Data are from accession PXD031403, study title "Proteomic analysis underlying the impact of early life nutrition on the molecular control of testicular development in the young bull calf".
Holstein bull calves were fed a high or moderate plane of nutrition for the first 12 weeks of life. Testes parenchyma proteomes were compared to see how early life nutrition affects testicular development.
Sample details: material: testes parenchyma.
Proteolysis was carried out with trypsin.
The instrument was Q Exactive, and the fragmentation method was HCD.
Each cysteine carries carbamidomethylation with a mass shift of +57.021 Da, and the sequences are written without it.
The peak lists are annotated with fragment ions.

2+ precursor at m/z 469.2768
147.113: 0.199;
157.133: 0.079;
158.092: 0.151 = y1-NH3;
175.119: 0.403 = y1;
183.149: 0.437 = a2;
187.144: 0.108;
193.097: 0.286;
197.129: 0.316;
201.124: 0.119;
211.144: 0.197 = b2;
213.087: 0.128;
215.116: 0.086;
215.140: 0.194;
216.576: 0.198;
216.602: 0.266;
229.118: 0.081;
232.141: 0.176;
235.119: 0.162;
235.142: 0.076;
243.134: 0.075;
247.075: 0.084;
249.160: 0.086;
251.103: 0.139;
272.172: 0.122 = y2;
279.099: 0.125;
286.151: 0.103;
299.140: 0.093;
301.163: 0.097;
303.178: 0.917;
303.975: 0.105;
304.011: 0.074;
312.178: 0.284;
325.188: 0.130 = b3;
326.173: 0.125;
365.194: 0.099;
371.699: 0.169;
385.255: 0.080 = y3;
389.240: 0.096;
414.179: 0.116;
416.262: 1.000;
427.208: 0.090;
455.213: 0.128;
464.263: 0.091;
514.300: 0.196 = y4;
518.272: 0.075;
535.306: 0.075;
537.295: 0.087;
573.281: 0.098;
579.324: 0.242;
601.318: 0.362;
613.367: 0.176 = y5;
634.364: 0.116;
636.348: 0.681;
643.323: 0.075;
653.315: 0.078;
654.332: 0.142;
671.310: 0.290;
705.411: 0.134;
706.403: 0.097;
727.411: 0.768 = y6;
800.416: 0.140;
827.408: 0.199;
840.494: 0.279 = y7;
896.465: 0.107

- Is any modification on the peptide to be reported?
  No, none.

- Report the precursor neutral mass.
  Subtract 1.00728 from the m/z and multiply the result by 2: 936.539 Da.

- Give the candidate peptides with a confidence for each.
  PLNVELPR (99%)